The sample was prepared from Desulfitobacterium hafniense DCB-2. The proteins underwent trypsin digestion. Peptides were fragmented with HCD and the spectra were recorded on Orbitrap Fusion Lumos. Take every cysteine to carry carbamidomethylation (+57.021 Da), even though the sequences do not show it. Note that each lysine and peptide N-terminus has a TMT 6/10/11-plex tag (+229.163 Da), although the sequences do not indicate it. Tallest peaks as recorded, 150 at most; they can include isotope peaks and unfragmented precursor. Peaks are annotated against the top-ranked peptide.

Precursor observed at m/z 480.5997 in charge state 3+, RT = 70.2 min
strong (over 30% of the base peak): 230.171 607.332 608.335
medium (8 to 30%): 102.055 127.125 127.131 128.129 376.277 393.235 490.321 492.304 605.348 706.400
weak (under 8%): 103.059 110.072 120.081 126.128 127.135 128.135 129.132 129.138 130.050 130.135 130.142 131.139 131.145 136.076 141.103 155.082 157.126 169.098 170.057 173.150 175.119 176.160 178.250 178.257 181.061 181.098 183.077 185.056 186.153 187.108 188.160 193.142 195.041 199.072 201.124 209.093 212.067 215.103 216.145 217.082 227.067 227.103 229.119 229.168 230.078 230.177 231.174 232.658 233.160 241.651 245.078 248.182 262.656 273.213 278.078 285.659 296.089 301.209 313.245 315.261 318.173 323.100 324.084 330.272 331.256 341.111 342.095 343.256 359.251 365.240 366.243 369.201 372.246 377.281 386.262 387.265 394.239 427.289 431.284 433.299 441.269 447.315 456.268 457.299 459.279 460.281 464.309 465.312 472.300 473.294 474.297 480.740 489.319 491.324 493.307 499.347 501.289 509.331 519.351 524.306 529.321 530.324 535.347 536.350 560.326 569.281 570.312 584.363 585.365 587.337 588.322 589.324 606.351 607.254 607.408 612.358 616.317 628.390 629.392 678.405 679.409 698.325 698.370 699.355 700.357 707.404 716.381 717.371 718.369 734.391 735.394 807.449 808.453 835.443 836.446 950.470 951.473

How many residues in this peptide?
8 residues in total.

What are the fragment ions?
- 376.277: y(1) +K
- 490.321: y(2) +N
- 605.348: y(3) +D
- 734.391: y(4) +E
- 393.235: b(1) +Y
- 492.304: b(2) +V
- 607.332: b(3) +D
- 706.400: b(4) +V
- 835.443: b(5) +E
- 950.470: b(6) +D
- 359.251: y(1)-NH3
- 473.294: y(2)-NH3
- 587.337: y(3)-H2O
- 588.322: y(3)-NH3
- 716.381: y(4)-H2O
- 717.371: y(4)-NH3
- 365.240: a(1)
- 464.309: a(2)
- 678.405: a(4)
- 807.449: a(5)
- 187.108: int. VD-CO
- 201.124: int. VE-CO
- 215.103: int. VD
- 217.082: int. ED-CO
- 227.067: int. ED-H2O
- 229.119: int. VE
- 230.078: int. DN
- 245.078: int. ED
- 102.055: immonium E
- 136.076: immonium Y
- 230.171: intact tag
- 126.128: tag reporter
- 127.125: tag reporter
- 127.131: tag reporter
- 127.135: tag reporter
- 128.129: tag reporter
- 128.135: tag reporter
- 129.132: tag reporter
- 129.138: tag reporter
- 130.135: tag reporter
- 130.142: tag reporter
- 131.139: tag reporter
- 131.145: tag reporter
- 103.059: immonium E isotope
- 231.174: intact tag isotope
- 366.243: a(1) isotope
- 377.281: y(1) isotope
- 394.239: b(1) isotope
- 465.312: a(2) isotope
- 474.297: y(2)-NH3 isotope
- 491.324: y(2) isotope
- 493.307: b(2) isotope
- 589.324: y(3)-NH3 isotope
- 606.351: y(3) isotope
- 608.335: b(3) isotope
- 679.409: a(4) isotope
- 707.404: b(4) isotope
- 718.369: y(4)-NH3 isotope
- 735.394: y(4) isotope
- 808.453: a(5) isotope
- 836.446: b(5) isotope
- 951.473: b(6) isotope

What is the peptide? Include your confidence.
YVDVEDNK
ID confidence: confident, 99%
Not ruled out: none in contention

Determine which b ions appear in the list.
b1, b2, b3, b4, b5 and b6.

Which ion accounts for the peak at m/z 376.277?
The ion y(1) gives the peak at m/z 376.277; it corresponds to the last residue (K), charge 1+.